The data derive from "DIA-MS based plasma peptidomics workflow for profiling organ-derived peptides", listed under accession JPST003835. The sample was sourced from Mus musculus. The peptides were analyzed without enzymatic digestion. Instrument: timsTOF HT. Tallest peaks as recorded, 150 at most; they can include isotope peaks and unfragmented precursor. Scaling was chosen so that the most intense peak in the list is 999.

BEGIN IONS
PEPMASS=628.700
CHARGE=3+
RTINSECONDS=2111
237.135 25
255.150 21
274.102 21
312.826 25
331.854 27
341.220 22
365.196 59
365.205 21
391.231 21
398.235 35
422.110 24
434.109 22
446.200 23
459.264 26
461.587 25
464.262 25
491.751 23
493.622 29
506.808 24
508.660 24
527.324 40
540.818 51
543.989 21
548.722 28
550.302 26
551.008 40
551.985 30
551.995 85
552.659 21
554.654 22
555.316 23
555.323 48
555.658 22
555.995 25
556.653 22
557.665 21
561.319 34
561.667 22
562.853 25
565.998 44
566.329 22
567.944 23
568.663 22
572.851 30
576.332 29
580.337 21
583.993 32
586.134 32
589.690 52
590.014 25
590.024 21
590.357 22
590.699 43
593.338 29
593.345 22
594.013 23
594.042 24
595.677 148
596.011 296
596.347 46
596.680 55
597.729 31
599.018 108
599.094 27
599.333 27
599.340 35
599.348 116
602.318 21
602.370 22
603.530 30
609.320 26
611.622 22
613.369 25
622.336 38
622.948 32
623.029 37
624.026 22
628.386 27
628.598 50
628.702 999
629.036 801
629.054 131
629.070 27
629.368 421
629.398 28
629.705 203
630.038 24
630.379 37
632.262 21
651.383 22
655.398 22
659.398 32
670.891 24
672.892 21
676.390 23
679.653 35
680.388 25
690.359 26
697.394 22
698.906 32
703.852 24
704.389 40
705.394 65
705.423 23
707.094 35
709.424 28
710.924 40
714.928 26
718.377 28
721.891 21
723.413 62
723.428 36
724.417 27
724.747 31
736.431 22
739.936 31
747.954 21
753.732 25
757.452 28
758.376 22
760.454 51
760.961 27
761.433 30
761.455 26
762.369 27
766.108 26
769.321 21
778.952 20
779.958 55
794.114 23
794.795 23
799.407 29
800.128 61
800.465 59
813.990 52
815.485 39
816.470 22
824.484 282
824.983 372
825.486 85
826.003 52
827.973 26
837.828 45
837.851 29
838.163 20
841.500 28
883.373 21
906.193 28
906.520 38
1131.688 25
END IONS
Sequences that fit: {"VHQVLYRALVSTKWLA": "90%"}
Molecular formula: C89H142N24O21
Theoretical neutral mass: 1883.0781 Da
Matched intensity: 51%
Cleavages seen: 7 of 15
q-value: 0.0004
Protein: Thiosulfate sulfurtransferase (Tst, P52196)
Protein positions: 2-17
Organism: Mus musculus
Precursor neutral mass: 1883.078 Da
Residues the ladder does not order: L5-Y6, R7-L9, S11-A16
Fragment matches:
705.394	y6
572.851	y10^2
710.924	y12^2
760.454	y13^2
824.484	y14^2
595.677	y15^3
237.135	b2
365.196	b3
464.262	b4
540.818	b9^2
815.485	y14-18^2
739.936	b13-17^2
623.029	p-17^3
628.702	p^3
596.011	y15^3 iso1
596.347	y15^3 iso2
596.680	y15^3 iso3
629.036	p^3 iso1
629.368	p^3 iso2
629.705	p^3 iso3
760.961	y13^2 iso1
824.983	y14^2 iso1
825.486	y14^2 iso2